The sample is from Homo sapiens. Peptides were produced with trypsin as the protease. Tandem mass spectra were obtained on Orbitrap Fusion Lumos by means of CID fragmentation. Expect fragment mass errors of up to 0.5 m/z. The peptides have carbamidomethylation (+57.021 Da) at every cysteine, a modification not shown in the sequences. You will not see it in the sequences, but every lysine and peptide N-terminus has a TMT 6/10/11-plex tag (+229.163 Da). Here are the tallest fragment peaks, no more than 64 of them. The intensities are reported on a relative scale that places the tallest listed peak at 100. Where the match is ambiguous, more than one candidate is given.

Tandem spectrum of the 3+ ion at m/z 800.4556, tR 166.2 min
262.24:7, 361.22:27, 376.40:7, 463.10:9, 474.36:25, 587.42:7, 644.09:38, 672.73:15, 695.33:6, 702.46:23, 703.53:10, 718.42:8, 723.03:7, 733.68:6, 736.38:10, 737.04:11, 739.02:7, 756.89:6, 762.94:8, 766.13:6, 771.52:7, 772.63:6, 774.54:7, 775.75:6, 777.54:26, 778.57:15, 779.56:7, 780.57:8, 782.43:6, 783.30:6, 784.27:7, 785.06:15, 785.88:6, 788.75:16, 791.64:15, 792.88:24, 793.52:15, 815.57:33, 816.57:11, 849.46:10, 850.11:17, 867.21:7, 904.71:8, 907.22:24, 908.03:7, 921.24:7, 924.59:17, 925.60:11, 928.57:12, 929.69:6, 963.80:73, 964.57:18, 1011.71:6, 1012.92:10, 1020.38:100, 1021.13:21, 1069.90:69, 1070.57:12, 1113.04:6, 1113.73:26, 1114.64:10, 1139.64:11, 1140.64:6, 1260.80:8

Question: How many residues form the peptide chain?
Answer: It contains 19 residues.

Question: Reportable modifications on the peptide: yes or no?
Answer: Nope.

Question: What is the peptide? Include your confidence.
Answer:
1. SLYAIFSQFGQILDILVSR: confident, 99%

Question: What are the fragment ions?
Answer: b16 2+ = 1020.38, b15 2+ = 963.80, b17 2+ = 1069.90, b9 2+ = 644.09, y7 = 815.57, y3 = 361.22, b5 = 777.54, y10 = 1113.73, y4 = 474.36, b14 2+ = 907.22, b12 2+ = 792.88, y6 = 702.46, b6 = 924.59, b10 2+ = 672.73, b5 isotope = 778.57, y8 = 928.57, b8 = 1139.64, b6 isotope = 925.60, y7 isotope = 816.57, b13 2+ = 849.46, y10 isotope = 1114.64, b11 2+ = 736.38, y6 isotope = 703.53, y11 = 1260.80, y2 = 262.24, y5 = 587.42, y8 isotope = 929.69, b8 isotope = 1140.64, b7 = 1011.71